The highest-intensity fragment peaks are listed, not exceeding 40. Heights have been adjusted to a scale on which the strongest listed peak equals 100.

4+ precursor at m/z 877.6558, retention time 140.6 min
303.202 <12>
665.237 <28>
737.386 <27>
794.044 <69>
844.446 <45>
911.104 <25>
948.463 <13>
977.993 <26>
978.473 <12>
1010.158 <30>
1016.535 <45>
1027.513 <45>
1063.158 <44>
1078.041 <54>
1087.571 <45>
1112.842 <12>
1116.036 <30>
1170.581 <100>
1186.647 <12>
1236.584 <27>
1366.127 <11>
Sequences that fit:
- TAM[Oxidation]C[Carbamidomethyl]NALEEMGQTVEVHHHEVATAGQNEIGVK as its M+1 isotope (55%)
- TSMC[Carbamidomethyl]NALEEM[Oxidation]GLTVEVHHHEVATAGQNEIGVK (30%)
More than one peptide fits the precursor and some of the fragments.
Fragment ions for the leading candidate: y3 +GVK = 303.202; y8 = 844.446; y10 +TA = 1016.535; y11 +A = 1087.571; y12 +V = 1186.647; y18^2 = 977.993; y19^2 +V = 1027.513; y20^2 +T = 1078.041; y22^2 +GQ = 1170.581; y29^3 = 1063.158; b6 = 665.237

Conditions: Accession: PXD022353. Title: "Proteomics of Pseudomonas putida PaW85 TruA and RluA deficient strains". Derived from Pseudomonas putida KT2440. Recorded for this sample: strain: PaW85 (KT2440 isogenic); material: whole cells; genotype: truA deletion; medium: M9 glucose + casamino acids; time: mid-log phase. Digestion enzyme: trypsin. Which instrument? LTQ Orbitrap XL.